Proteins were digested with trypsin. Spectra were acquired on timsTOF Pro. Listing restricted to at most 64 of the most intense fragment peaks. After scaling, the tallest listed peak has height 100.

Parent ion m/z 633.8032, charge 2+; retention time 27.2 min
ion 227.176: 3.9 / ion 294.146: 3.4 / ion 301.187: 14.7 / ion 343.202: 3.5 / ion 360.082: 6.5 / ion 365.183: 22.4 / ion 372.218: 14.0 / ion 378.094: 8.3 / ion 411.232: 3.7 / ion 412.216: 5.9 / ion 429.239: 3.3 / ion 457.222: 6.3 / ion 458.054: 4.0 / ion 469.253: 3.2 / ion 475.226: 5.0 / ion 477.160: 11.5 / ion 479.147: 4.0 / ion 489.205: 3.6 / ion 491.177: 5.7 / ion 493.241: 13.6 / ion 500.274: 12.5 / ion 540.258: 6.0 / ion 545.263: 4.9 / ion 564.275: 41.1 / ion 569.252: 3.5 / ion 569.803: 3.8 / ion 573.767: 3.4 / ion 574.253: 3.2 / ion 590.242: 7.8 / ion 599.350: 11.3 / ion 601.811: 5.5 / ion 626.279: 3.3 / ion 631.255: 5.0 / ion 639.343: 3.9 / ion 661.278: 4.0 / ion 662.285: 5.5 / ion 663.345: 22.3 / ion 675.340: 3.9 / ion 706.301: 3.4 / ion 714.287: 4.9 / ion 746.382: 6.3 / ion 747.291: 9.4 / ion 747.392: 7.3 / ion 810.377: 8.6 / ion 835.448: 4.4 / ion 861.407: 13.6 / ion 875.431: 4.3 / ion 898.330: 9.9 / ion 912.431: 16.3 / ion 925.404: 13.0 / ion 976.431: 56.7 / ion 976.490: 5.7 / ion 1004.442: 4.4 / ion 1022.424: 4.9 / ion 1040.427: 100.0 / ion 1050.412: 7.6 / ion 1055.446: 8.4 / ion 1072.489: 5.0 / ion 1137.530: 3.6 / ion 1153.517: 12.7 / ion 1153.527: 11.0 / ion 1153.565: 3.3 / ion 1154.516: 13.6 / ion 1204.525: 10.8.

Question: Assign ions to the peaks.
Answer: 294.15 [y2]; 365.18 [y3]; 493.24 [y4]; 564.28 [y5]; 663.35 [y6]; 810.38 [y7]; 925.40 [y8]; 1040.43 [y9]; 1153.53 [y10]; 227.18 [b2]; 457.22 [b4]; 301.19 [y3-CH4SO]; 429.24 [y4-CH4SO]; 475.23 [y4-H2O]; 599.35 [y6-CH4SO]; 746.38 [y7-CH4SO]; 861.41 [y8-CH4SO]; 976.43 [y9-CH4SO]; 1022.42 [y9-H2O]; 540.26 [b5-CH4SO]; 378.09 [internal-DDM(+15.99)]; 477.16 [internal-DDM(+15.99)V]; 491.18 [internal-IDDM(+15.99)]

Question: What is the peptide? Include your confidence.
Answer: LIDDM(+15.99)VAQAM(+15.99)K
Estimated confidence: 99%
Other candidates: none close

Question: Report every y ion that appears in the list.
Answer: y2, y3, y4, y5, y6, y7, y8, y9 and y10.

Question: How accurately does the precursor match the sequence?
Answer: From the calculated m/z, 633.8071, an error of -6.1 ppm follows.

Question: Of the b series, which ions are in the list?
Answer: b2 and b4.